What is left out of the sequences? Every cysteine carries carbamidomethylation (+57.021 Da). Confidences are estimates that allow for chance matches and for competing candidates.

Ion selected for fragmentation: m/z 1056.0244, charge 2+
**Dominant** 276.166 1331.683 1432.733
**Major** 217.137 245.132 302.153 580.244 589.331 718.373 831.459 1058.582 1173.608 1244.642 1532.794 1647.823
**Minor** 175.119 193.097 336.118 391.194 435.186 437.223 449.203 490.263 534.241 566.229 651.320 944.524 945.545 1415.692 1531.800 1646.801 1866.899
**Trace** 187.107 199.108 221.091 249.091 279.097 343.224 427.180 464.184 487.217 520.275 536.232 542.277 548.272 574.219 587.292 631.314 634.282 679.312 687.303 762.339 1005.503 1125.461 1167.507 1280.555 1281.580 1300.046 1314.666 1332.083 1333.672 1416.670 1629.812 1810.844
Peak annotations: 175.119 [y1 +R], 276.166 [y2 +T], 391.194 [y3 +D], 490.263 [y4 +V], 589.331 [y5 +V], 718.373 [y6 +E], 831.459 [y7 +L], 1058.582 [y9 +NI], 1173.608 [y10 +D], 1244.642 [y11 +A], 1331.683 [y12 +S], 1432.733 [y13 +T], 1531.800 [y14 +V], 1866.899 [y17 +GYD], 245.132 [b2 +ML], 302.153 [b3 +G], 580.244 [b5 +YD], 679.312 [b6 +V], 1167.507 [b11], 1314.666 [y12-17], 1415.692 [y13-17], 1629.812 [y15-17], 762.339 [b7-18], 217.137 [a2], 651.320 [a6], 193.097 [GY-28 internal], 221.091 [GY internal], 279.097 [YD internal], 336.118 [GYD internal], 435.186 [GYDV internal], 449.203 [LGYD internal]
Match: MLGYDVTSADNILEVVDTR
Chance of being right: 0.99
Monoisotopic mass: 2110.0252 Da
Error: +4.3 ppm
Protein match: Gfd2/YDR514C-like C-terminal domain-containing protein (SMACR_00163, A0A8S8ZIT2)
Position in protein: 381-399

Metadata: Sample organism: Sordaria macrospora. Experimental condition: strain: R19027 (wild type); genotype: wild type; genome: PRJNA391581; material: mycelium; time: 7 days; medium: BMM liquid medium; method: trypsin digestion, pH 8. Digested with trypsin.